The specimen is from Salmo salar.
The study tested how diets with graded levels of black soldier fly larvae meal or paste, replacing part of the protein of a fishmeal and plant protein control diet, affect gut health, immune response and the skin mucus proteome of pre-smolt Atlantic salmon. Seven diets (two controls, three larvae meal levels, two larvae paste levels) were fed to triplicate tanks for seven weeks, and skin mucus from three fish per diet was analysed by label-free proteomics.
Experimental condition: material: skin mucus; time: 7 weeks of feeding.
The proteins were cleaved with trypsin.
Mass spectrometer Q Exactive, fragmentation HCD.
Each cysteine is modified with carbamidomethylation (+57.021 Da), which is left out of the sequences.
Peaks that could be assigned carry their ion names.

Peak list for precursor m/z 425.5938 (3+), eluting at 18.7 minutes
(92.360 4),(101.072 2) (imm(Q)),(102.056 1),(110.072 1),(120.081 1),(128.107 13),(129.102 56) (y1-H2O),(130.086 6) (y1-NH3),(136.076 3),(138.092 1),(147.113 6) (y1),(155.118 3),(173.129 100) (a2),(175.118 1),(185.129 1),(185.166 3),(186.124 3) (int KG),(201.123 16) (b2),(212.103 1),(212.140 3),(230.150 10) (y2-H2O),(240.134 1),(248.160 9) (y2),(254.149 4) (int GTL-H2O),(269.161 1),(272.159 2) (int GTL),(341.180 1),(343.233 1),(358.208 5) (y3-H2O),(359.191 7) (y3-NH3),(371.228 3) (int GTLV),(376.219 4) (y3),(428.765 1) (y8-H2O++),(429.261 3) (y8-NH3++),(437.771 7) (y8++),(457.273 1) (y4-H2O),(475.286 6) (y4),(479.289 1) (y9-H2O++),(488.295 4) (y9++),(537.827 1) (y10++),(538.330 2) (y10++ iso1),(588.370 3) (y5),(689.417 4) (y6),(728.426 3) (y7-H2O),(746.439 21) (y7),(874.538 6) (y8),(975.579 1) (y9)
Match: SLVTKGTLVQTK 0.99
Modifications: none | Monoisotopic mass: 1273.7606 Da | Error: -0.8 ppm | Explained intensity: 88% | Backbone bonds with an ion: 10 of 11 | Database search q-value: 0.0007 | Precursor neutral mass: 1273.760 Da | Order taken from the database: S1-L2